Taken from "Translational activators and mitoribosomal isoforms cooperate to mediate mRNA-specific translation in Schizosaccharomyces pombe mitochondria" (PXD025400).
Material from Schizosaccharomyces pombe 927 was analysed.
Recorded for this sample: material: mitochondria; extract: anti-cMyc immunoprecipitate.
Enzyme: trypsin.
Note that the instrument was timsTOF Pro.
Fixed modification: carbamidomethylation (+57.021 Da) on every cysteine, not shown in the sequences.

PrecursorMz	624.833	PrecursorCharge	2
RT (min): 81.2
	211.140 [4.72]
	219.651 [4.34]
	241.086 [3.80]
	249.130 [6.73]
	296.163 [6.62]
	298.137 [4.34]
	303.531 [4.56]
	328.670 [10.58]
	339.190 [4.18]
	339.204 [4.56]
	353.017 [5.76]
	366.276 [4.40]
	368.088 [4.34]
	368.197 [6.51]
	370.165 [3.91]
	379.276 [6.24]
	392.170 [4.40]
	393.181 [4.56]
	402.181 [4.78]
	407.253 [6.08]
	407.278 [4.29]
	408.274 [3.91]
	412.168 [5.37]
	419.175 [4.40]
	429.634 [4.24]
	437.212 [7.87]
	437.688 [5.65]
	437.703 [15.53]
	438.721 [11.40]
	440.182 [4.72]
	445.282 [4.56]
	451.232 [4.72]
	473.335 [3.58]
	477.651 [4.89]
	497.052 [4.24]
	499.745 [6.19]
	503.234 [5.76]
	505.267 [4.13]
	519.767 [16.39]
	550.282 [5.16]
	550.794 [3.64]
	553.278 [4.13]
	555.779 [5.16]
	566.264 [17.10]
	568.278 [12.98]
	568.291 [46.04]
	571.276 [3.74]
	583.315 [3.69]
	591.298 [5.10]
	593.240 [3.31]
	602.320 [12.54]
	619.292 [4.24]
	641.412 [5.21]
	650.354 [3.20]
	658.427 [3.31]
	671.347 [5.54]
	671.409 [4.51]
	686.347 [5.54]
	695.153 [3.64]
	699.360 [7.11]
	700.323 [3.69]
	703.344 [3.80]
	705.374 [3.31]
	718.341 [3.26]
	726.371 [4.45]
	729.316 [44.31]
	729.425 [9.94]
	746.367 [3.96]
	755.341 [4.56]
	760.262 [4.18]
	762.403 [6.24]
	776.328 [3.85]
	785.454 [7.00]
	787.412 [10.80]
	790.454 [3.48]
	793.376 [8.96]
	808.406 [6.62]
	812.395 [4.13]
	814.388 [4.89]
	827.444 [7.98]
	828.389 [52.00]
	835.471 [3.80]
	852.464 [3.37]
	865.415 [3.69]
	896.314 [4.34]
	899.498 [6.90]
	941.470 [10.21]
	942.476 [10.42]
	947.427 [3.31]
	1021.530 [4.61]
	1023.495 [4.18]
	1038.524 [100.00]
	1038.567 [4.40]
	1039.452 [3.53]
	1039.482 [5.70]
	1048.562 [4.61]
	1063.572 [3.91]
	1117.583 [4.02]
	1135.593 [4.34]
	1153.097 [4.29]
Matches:
1. LPPIVYEFDR (99%)
Monoisotopic mass: 1247.6550 Da | Matched intensity: 43% | Cleavages seen: 7 of 9 | Species: Schizosaccharomyces pombe | Residues whose order the peaks leave open: F8-R10
Labelled peaks: 1038.524 is y8; 828.389 is y6; 568.291 is y9++; 729.316 is y5; 566.264 is y4; 519.767 is y8++; 602.320 is internal PIVYE; 942.476 is y7 13C; 941.470 is y7; 437.212 is y3; 211.140 is b2; 440.182 is internal YEF; 1135.593 is y9; 505.267 is internal IVYE; 1117.583 is y9-H2O